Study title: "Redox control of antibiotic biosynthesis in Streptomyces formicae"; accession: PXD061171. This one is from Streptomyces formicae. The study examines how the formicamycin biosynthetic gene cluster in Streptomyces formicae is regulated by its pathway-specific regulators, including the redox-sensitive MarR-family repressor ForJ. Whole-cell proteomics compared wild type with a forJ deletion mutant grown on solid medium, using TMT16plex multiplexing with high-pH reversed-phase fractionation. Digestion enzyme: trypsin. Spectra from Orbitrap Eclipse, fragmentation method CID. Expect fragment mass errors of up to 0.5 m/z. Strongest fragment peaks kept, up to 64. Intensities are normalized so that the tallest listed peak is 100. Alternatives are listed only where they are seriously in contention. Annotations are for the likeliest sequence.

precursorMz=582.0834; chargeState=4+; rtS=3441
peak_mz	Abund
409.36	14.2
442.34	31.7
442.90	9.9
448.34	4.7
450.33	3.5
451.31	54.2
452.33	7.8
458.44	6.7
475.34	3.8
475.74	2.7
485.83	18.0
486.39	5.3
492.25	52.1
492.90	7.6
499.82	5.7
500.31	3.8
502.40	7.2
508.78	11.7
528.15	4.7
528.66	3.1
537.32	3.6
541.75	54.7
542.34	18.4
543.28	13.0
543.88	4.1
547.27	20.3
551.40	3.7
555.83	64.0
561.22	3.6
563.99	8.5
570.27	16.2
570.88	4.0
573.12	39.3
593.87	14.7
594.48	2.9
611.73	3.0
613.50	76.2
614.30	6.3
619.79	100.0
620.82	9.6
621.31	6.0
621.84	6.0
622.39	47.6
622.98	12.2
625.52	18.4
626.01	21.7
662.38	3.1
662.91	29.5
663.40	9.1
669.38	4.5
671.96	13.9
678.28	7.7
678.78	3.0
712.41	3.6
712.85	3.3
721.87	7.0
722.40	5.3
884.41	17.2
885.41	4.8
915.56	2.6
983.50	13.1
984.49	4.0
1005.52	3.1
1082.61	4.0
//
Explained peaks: 451.31 (y1); 452.33 (y1 iso1); 485.83 (y3++); 492.25 (b6++); 541.75 (b7++); 551.40 (b2-H2O); 570.27 (b8++); 593.87 (y5++); 622.39 (y6++); 662.91 (y7-H2O++); 671.96 (y7++); 884.41 (b5); 885.41 (b5 iso1); 983.50 (b6); 984.49 (b6 iso1); 1082.61 (b7)
Shortlist:
* (tmtpro)-TYDAEVVGTDSK(tmtpro)K(tmtpro) (prob. 99%)
Modifications: a TMTpro tag on the N-terminus, a TMTpro tag on K12 and a TMTpro tag on K13
Theoretical neutral mass: 2324.3045 Da
Precursor error: -0.0 ppm
Matched intensity: 36%
Backbone bonds with an ion: 6 of 12
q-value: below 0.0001
Organism: Streptomyces formicae
Precursor neutral mass: 2324.304 Da